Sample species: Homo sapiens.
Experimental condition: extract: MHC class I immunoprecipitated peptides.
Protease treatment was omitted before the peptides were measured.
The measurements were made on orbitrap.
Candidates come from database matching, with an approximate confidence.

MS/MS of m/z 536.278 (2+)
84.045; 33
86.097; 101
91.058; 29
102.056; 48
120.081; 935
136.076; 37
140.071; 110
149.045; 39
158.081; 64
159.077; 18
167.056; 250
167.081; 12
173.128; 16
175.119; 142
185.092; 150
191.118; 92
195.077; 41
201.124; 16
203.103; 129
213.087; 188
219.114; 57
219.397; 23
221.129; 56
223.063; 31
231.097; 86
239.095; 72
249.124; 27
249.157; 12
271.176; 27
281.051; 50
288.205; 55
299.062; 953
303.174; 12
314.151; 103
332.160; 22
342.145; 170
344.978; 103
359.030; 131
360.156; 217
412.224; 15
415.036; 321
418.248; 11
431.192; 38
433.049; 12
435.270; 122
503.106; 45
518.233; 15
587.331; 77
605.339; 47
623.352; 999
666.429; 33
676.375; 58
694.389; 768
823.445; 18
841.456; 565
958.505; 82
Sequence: ETFASTFLR - almost certain
Monoisotopic mass: 1070.5397 Da; Matched intensity: 62%; Protein match: PRELI domain-containing protein 2 (PRELID2, Q8N945); Species: Homo sapiens; Order not shown by the fragments: E1-T2, S5-T6
Interpreted peaks:
623.35 y5
120.08 immonium F
694.39 y6
841.46 y7
360.16 b3-H2O
213.09 b2-H2O
175.12 y1
203.10 a2
435.27 y3
86.10 immonium L/I
191.12 int FA-CO
231.10 b2
676.38 y6-H2O
219.11 int FA
221.13 int TF-CO
288.21 y2
102.06 a1
605.34 y5-H2O
431.19 b4-H2O
84.05 immonium E-H2O
271.18 y2-NH3
249.12 int TF
159.08 int AS
823.45 y7-H2O
412.22 y7-H2O(2+)
303.17 y5-H2O(2+)
418.25 y3-NH3